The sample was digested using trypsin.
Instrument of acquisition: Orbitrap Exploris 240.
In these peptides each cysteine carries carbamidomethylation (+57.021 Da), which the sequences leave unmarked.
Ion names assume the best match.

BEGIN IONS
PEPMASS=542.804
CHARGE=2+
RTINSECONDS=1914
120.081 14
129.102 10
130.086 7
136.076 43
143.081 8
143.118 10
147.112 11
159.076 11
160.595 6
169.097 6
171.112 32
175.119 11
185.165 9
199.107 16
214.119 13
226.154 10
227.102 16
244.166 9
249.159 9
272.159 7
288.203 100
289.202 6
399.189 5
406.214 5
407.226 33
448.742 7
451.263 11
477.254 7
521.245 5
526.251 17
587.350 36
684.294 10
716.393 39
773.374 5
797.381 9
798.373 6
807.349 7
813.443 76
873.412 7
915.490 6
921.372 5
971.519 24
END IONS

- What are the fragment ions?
  175.119 y1, 288.203 y2, 587.350 y5, 716.393 y6, 813.443 y7, 407.226 y7 2+, 971.519 y9, 171.112 b2, 272.159 b3, 448.742 y8-H2O 2+, 477.254 y9-H2O 2+, 143.118 a2, 244.166 a3, 159.076 int. GT, 199.107 int. TP, 227.102 int. PE, 399.189 int. TPEA, 526.251 int. PEALD

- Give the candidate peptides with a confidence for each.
  1. IGTPEALDIR: 99%

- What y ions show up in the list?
  y1, y2, y5, y6, y7 and y9.

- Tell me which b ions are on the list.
  b2 and b3.